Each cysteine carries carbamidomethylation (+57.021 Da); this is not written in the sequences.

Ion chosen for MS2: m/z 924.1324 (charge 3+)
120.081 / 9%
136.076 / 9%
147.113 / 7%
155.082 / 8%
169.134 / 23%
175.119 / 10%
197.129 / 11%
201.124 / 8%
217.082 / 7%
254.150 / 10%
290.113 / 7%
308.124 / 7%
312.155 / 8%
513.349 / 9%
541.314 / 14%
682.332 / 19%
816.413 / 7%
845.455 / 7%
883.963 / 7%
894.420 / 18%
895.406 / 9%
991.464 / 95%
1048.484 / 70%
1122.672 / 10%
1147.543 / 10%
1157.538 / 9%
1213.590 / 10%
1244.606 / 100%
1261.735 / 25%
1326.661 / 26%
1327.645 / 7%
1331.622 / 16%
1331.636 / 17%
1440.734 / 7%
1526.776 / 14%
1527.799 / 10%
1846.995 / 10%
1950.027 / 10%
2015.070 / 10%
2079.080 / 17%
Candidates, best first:
- DTLGTATRPNEGLLSPVGPPDFSSWR | 90%
Chemical formula: C122H188N34O40 | Precursor error: +1.1 ppm | Explained intensity: 70% | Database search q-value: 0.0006 | Protein match: RRM domain-containing protein (Tb03.27F10.290, Q57WY6) | Protein positions: 230-255 | Species: Trypanosoma brucei
Fragment ions: imm(F) = 120.081; internal-GP = 155.082; internal-PV-CO = 169.134; y1 = 175.119; internal-PV = 197.129; internal-LS = 201.124; b2 = 217.082; internal-PVG = 254.150; b3-H2O = 312.155; y5 = 682.332; b8 = 816.413; y7 = 894.420; y8 = 991.464; y9 = 1048.484; y10 = 1147.543; b12 = 1213.590; y11 = 1244.606; b13 = 1326.661; y12 = 1331.636; b15 = 1526.776

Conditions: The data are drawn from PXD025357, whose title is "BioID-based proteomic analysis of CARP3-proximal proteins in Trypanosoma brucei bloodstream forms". The specimen is from Trypanosoma brucei. The sample: material: cells; time: bloodstream form. Digested with trypsin. The measurements were made on Q Exactive. Charge deconvolution was applied to those fragments whose charge was readable.